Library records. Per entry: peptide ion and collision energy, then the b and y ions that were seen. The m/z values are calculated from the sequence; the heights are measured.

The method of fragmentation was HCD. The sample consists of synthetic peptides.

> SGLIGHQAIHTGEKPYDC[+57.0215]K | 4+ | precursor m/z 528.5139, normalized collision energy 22
145.061 7 b2
147.113 2 y1
258.145 35 b3
307.143 29 y2
341.647 14 y5^2
371.229 8 b4
382.706 2 b8^2
412.189 10 y10^3
428.250 2 b5
477.256 2 b14^3
498.726 4 y8^2
507.778 10 b10^2
509.607 3 b15^3
516.249 4 y13^3
549.250 15 y9^2
558.301 4 b11^2
561.935 20 y14^3
565.309 3 b6
580.942 100 y15^3
586.812 1 b12^2
602.304 45 b17^3
617.780 11 y10^2
618.637 100 y16^3
651.333 2 b13^2
655.648 3 b18^3
656.332 30 y17^3
674.322 2 y11^2
675.339 19 y18^3
682.286 7 y5
709.840 3 y12^2
715.381 10 b14^2
764.405 4 b8
773.870 4 y13^2
877.489 4 b9

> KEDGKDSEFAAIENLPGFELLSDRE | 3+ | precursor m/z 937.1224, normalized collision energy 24
148.060 4 y1
304.162 4 y2
373.172 3 b3
419.188 2 y3
506.221 12 y4
554.251 3 b10^2
581.791 63 y10^2
589.770 17 b11^2
619.305 9 y5
638.333 7 y11^2
646.312 17 b12^2
710.833 14 b13^2
732.389 7 y6
759.875 6 y13^2
767.855 48 b14^2
824.397 100 b15^2
861.431 8 y7
872.923 6 b16^2
887.455 2 y16^2
889.390 2 b8
901.434 4 b17^2
974.968 4 b18^2
1008.500 4 y8
1036.458 2 b9
1039.489 5 b19^2
1065.521 7 y9
1096.031 3 b20^2
1107.495 3 b10
1152.573 3 b21^2
1162.574 100 y10
1178.532 4 b11
1190.587 2 y21^2
1275.658 5 y11
1291.616 2 b12
1389.701 4 y12
1518.743 2 y13

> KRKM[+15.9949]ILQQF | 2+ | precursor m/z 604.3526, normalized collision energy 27
166.086 7 y1
294.145 21 y2
413.298 3 b3
422.203 5 y3
457.784 21 b7^2
521.813 100 b8^2
560.334 3 b4
673.418 10 b5
786.502 25 b6
914.560 40 b7

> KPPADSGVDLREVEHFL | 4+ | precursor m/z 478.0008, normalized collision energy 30
132.102 35 y1
226.155 8 b2
255.140 5 b5^2
279.170 13 y2
298.656 2 b6^2
323.208 7 b3
327.166 2 b7^2
394.245 17 b4
416.229 14 y3
419.559 5 y10^3
465.246 6 y7^2
509.272 25 b5
521.788 33 y8^2
545.272 2 y4
561.949 2 y15^3
579.301 100 y9^2
594.300 3 y16^3
596.304 6 b6
628.835 23 y10^2
653.325 26 b7
657.346 28 y11^2
700.862 15 y12^2
758.376 4 y13^2

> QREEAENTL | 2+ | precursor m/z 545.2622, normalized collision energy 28
132.102 19 y1
233.150 46 y2
285.167 7 b2
307.648 4 b5^2
347.193 6 y3
372.170 13 b6^2
414.210 4 b3
429.191 26 b7^2
479.715 57 b8^2
543.252 22 b4
614.289 38 b5
743.332 97 b6
857.375 100 b7
958.422 29 b8

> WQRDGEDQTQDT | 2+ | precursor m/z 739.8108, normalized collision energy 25
235.092 12 y2
315.145 19 b2
363.151 30 y3
464.199 21 y4
471.246 11 b3
508.215 12 b8^2
558.739 21 b9^2
592.257 13 y5
622.768 39 b10^2
680.282 100 b11^2
772.337 18 b6
887.364 27 b7
1015.423 74 b8
1116.470 63 b9
1164.476 19 y10
1244.529 23 b10